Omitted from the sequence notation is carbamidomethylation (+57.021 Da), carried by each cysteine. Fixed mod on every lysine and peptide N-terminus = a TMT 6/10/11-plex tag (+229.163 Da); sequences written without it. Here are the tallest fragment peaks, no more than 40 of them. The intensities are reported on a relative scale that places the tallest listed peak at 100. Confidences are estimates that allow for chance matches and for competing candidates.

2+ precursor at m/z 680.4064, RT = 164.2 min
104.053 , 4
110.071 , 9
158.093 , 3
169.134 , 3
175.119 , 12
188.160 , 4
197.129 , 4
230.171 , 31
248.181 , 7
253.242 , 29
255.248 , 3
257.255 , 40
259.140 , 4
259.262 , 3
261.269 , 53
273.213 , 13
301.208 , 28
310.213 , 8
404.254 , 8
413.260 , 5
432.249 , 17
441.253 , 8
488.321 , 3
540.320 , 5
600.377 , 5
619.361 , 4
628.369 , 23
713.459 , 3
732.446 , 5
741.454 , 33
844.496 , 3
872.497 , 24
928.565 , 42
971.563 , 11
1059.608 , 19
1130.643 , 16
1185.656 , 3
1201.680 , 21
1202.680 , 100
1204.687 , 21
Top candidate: AMPVLMVITR
Confidence: 0.99
Mods: only the fixed ones; Calculated monoisotopic mass: 1358.7981 Da; Mass error: +0.1 ppm; Intensity explained: 50%; Source protein: glutamine--fructose-6-phosphate transaminase (isomerizing) (MGAL_10B021185, A0A8B6EZL0); Neutral mass: 1358.798 Da
Ion assignments: y1+ = 175.119, y4+ = 488.321, y5+ = 619.361, y6+ = 732.446, y8+ = 928.565, y9+ = 1059.608, b1+ = 301.208, b2+ = 432.249, b4+ = 628.369, b5+ = 741.454, b6+ = 872.497, b7+ = 971.563, y1-NH3+ = 158.093, y2-NH3+ = 259.140, a1+ = 273.213, a2+ = 404.254, a4+ = 600.377, a5+ = 713.459, a6+ = 844.496, internal PVL = 310.213, internal MPVL = 441.253, internal PVLMV = 540.320, imm. M = 104.053, tag ion = 230.171

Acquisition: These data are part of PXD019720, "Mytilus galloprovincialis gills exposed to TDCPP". Sample species: Mytilus galloprovincialis. Digestion of the proteins employed trypsin. Source instrument: LTQ Orbitrap Elite.